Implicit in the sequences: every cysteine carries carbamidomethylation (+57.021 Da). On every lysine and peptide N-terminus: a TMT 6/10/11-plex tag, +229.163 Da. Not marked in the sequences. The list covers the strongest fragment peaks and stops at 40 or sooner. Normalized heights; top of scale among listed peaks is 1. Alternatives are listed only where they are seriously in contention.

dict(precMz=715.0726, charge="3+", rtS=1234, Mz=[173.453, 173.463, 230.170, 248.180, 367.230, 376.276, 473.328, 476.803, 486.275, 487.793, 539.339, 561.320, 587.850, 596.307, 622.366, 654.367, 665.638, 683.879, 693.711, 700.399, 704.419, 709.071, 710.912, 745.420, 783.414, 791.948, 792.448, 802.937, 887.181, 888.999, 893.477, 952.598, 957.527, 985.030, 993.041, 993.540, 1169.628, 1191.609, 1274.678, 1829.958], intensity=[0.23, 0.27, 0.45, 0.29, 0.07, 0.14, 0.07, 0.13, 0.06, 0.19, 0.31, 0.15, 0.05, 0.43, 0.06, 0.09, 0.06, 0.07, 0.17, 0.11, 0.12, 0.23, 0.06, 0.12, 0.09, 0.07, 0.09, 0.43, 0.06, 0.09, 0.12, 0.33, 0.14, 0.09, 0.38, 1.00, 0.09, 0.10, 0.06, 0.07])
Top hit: unidentified
Precursor neutral mass: 2142.196 Da

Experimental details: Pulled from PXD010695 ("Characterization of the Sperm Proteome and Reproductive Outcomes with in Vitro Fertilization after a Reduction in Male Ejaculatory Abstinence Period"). The sample was obtained from Homo sapiens. Sample details: material: sperm from semen; clinical group: normal. For digestion, trypsin was used. Spectra from Orbitrap Fusion, fragmentation method HCD.